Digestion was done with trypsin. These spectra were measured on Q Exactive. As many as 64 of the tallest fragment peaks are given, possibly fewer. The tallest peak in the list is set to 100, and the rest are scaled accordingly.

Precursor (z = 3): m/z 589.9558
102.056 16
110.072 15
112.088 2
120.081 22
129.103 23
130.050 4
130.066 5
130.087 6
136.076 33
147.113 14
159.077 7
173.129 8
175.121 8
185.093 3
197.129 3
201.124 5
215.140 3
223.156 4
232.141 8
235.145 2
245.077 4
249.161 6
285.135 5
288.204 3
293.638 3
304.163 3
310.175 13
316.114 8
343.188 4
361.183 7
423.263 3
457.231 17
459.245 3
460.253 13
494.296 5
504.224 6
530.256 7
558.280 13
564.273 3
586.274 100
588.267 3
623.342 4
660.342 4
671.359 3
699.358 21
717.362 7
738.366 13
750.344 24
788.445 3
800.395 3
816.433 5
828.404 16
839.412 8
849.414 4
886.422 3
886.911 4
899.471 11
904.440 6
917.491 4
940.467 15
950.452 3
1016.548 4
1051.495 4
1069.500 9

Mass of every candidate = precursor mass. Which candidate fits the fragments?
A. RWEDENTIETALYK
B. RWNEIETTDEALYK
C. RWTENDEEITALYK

B, sequence RWNEIETTDEALYK.

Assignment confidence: firm, 99%
Peak identities: 102.056 immonium E; 112.088 immonium R-17; 129.103 y1-18; 130.087 y1-17; 136.076 immonium Y; 147.113 y1; 245.077 int. DE; 293.638 b4(2+); 310.175 y2; 316.114 int. DEA; 343.188 b2; 423.263 y3; 457.231 b3; 494.296 y4; 558.280 a4; 586.274 b4; 623.342 y5; 671.359 a5; 699.358 b5; 738.366 y6; 828.404 b6; 839.412 y7; 940.467 y8; 1051.495 y9-18; 1069.500 y9